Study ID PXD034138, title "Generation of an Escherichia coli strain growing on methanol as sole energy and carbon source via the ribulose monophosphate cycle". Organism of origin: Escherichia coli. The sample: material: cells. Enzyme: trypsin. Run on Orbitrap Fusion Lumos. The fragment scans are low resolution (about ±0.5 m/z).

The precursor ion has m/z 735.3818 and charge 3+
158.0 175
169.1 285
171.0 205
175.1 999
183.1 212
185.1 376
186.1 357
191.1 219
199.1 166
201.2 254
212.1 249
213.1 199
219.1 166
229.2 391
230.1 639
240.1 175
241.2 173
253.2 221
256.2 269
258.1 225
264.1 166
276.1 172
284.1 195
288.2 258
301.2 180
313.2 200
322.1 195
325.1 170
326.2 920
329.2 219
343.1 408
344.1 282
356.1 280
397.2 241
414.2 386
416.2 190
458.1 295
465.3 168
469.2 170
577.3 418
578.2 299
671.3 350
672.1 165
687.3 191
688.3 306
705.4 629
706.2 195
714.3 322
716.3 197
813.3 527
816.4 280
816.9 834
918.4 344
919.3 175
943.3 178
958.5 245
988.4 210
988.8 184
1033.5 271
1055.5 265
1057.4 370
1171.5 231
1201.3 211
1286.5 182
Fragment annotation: y1 = 175.1; y3 = 343.1; y4 = 414.2; y5 = 577.3; y6 = 705.4; y8 = 918.4; y9 = 1033.5; y14 2+ = 816.9; y17 2+ = 988.4; b2 = 230.1; b3 = 329.2; b4 = 458.1; b7 2+ = 416.2; b10 = 1171.5; b11 = 1286.5; y1-NH3 = 158.0; y3-H2O = 325.1; y4-NH3 = 397.2; y6-H2O = 687.3; b2-H2O = 212.1; a3 = 301.2; y12 2+ or y6-NH3 = 688.3; y6 isotope = 706.2; y8 isotope = 919.3
Proposed peptides: {"TKVEDTRDLLDNVQYAPAR": "almost certain"}
Protein match: DNA polymerase III subunit tau (dnaX, P06710)
Precursor neutral mass: 2203.124 Da
Residues the ladder does not order: T1-K2, T6-R7, D8-L10, N12-V13, P17-A18